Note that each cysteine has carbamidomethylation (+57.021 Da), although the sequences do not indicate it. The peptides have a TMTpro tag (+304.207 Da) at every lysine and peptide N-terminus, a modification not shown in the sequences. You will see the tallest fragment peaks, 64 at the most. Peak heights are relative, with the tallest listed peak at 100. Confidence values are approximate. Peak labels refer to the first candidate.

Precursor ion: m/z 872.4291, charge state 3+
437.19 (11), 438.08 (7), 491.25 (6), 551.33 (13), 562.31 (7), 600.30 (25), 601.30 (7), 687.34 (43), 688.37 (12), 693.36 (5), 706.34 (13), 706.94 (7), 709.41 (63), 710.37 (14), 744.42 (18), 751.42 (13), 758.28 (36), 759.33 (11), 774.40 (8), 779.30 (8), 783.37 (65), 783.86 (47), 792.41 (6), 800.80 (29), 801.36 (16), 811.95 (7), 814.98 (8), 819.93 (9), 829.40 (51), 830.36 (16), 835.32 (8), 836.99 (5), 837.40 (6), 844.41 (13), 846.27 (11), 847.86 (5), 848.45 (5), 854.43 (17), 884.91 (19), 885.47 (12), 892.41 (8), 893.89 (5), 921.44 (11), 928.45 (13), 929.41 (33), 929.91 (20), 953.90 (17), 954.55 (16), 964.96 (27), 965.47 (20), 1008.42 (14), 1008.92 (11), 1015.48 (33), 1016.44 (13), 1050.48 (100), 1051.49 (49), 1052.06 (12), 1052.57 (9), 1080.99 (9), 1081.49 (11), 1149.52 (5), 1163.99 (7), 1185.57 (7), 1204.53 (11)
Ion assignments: 437.19 y3; 491.25 b1; 562.31 b2; 600.30 y4; 601.30 y4 M+1; 687.34 y5; 688.37 y5 M+1; 706.34 y13²⁺; 709.41 b3; 710.37 b3 M+1; 744.42 b11²⁺; 758.28 y6; 759.33 y6 M+1; 774.40 y15-H2O²⁺; 783.37 y15²⁺; 801.36 b12²⁺; 829.40 y7; 830.36 y7 M+1; 835.32 b13-H2O²⁺; 844.41 b13²⁺; 847.86 y16²⁺; 884.91 b14-H2O²⁺; 893.89 b14²⁺; 921.44 b5; 928.45 y8; 929.41 b15²⁺; 953.90 y18²⁺; 964.96 b16²⁺; 1008.42 b17²⁺; 1015.48 y9; 1016.44 y9 M+1; 1050.48 b6; 1051.49 b6 M+1; 1080.99 b18-H2O²⁺; 1185.57 y11; 1204.53 b8
Leading candidate: WAFPDEPGPEGLSVAASYFDR (confidence 99%)
Theoretical neutral mass: 2614.2665 Da
Precursor mass error: -0.4 ppm
Measured neutral mass: 2614.265 Da

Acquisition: Material from Streptomyces formicae was analysed. Sample details: material: whole-cell biomass; medium: SFM agar; time: 5 days growth. Proteins were digested with trypsin. Spectra were acquired by CID fragmentation; the instrument was Orbitrap Eclipse. Fragment masses are of low resolution, good to about 0.5 m/z.